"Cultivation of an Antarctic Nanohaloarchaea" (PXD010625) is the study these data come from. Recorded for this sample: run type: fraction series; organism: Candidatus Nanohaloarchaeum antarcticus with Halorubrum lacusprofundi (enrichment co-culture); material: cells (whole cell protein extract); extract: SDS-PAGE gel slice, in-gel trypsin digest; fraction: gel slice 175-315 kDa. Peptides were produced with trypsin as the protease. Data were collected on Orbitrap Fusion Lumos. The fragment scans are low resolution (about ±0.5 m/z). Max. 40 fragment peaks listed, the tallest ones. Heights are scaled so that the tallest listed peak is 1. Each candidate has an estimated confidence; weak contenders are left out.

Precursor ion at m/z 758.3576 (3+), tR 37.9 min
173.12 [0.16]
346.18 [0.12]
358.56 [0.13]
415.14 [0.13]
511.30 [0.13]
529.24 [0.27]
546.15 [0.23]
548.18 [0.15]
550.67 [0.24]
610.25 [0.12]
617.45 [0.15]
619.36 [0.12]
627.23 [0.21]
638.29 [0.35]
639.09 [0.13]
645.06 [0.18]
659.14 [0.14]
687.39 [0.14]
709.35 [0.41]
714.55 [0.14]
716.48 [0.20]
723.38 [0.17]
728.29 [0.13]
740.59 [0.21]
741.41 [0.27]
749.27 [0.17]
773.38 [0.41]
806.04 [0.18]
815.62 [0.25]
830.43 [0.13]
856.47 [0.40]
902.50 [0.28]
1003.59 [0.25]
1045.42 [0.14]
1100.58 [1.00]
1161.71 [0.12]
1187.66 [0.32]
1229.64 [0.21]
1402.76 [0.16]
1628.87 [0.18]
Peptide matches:
- TVMVDVPESQSPFFASM(+15.99)AGSR(+14.02)	0.35
Neutral mass: 2272.051 Da
Peaks accounted for: a2 at 173.12 | b5 at 546.15 | y10²⁺ at 550.67 | a6 at 617.45 | y6 at 638.29 | y6 13C at 639.09 | y7 at 709.35 | y15-H2O²⁺ at 806.04 | y8 at 856.47 | y9 at 1003.59 | y10 at 1100.58 | y11 at 1187.66 | y13 at 1402.76 | y15 at 1628.87